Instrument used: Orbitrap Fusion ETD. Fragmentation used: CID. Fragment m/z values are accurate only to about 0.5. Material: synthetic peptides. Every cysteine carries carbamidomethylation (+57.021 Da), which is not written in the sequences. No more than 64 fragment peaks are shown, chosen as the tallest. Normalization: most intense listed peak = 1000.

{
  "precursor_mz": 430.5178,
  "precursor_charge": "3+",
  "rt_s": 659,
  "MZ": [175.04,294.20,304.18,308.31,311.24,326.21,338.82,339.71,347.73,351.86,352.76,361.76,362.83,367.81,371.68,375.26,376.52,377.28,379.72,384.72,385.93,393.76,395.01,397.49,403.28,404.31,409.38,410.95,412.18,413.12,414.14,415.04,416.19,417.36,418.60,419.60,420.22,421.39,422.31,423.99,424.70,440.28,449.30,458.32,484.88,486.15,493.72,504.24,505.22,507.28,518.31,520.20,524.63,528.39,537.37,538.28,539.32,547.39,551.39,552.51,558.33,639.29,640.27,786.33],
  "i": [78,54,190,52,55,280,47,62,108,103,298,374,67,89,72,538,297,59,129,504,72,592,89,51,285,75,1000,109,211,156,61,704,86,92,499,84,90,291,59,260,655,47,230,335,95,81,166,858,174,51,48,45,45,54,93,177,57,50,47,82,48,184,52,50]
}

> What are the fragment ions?
y1 at 175.04; y2 at 304.18; y3 at 375.26; y4 at 504.24; y5^2 at 326.21; b3 at 308.31; b5 at 538.28; b6 at 639.29; b7 at 786.33; b7^2 at 393.76; b8^2 at 458.32; b9^2 at 493.72; b10^2 at 558.33; b5-18 at 520.20; b7-18^2 at 384.72; b8-18^2 at 449.30; b9-18^2 at 484.88; precursor-18^3 at 424.70; y4 M+1 at 505.22; b5 M+1 at 539.32; b6 M+1 at 640.27

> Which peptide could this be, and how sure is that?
{"GIHDDTM(+15.99)EAER": "almost certain, 99%"}

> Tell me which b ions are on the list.
b3, b5, b6, b7, b8, b9 and b10.

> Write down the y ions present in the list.
y1, y2, y3, y4 and y5.

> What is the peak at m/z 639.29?
m/z 639.29 corresponds to b6, i.e. the first 6 residues (GIHDDT), charge 1+.